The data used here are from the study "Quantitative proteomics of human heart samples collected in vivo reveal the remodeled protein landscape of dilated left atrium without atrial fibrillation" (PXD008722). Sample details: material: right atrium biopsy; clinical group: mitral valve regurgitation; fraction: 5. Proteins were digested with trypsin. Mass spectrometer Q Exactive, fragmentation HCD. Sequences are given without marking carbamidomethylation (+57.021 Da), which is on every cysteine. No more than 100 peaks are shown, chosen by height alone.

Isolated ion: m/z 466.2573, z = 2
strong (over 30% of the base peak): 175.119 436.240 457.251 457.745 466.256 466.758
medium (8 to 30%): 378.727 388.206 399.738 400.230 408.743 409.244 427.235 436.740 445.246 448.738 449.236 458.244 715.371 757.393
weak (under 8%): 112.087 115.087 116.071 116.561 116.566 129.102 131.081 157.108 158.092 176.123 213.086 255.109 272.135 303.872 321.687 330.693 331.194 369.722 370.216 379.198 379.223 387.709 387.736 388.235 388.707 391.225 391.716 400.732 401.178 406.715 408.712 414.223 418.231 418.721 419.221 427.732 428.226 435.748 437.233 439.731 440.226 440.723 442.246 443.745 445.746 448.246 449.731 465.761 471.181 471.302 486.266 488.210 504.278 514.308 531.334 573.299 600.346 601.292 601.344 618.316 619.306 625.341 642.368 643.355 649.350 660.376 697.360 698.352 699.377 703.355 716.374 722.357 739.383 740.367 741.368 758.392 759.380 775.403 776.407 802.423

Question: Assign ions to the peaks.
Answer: 175.119 (y1 +R), 531.334 (y4 +SLR), 660.376 (y5 +E), 330.693 (y5^2), 408.743 (y6^2 +R), 272.135 (b2 +DR), 401.178 (b3 +E), 488.210 (b4 +S), 601.292 (b5 +L), 757.393 (b6 +R), 379.198 (b6^2), 157.108 (y1-18), 158.092 (y1-17), 514.308 (y4-17), 642.368 (y5-18), 643.355 (y5-17), 321.687 (y5-18^2), 399.738 (y6-18^2), 400.230 (y6-17^2), 255.109 (b2-17), 471.181 (b4-17), 739.383 (b6-18), 740.367 (b6-17), 573.299 (a5), 457.251 (precursor-18^2), 457.745 (precursor-17^2), 466.256 (precursor^2), 486.266 (internal RESL), 112.087 (imm R-17), 176.123 (y1 isotope), 331.194 (y5^2 isotope), 400.732 (y6-17^2 isotope), 409.244 (y6^2 isotope), 458.244 (precursor-17^2 isotope), 466.758 (precursor^2 isotope), 741.368 (b6-17 isotope), 758.392 (b6 isotope)

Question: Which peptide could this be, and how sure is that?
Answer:
1. DRESLRR (prob. 98%)

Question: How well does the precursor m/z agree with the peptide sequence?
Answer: Calc. m/z 466.2570, error +0.6 ppm.